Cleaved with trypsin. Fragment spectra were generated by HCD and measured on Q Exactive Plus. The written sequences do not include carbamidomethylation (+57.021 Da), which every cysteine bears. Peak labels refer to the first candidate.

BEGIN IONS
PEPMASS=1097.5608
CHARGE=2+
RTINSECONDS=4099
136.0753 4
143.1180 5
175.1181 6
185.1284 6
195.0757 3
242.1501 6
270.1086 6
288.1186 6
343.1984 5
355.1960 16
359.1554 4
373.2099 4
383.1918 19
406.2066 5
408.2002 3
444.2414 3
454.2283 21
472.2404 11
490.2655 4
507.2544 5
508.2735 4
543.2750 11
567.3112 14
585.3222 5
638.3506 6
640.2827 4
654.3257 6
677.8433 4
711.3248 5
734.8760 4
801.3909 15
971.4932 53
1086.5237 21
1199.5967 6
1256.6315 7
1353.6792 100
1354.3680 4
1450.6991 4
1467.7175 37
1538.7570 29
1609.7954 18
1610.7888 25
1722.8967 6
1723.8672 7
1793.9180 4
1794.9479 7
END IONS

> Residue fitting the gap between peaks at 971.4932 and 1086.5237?
The gap amounts to 115.0305; the matching residue is aspartate (D) at residue mass 115.0269.

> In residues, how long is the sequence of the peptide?
Length: 22 residues.

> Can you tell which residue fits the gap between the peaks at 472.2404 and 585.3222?
The residue matching the gap of 113.0818 is leucine or isoleucine (L/I), residue mass 113.0841.

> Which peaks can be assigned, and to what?
175.1181 y1 | 185.1284 internal IA | 242.1501 internal GIA | 270.1086 b3-H2O | 288.1186 b3 | 343.1984 internal TGIA | 383.1918 b4-H2O | 406.2066 y4 | 454.2283 b5-H2O | 472.2404 b5 | 507.2544 y5 | 567.3112 b6-H2O | 585.3222 b6 | 638.3506 b7-H2O | 654.3257 y6 | 801.3909 y7 | 971.4932 y9 | 1086.5237 y10 | 1199.5967 y11 | 1256.6315 y12 | 1353.6792 y13 | 1450.6991 y14-NH3 | 1467.7175 y14 | 1538.7570 y15 | 1609.7954 y16 | 1610.7888 y16 isotope | 1722.8967 y17 | 1793.9180 y18

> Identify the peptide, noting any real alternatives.
ETGIALAANPGIDGLFFTGSSR, secure, 99%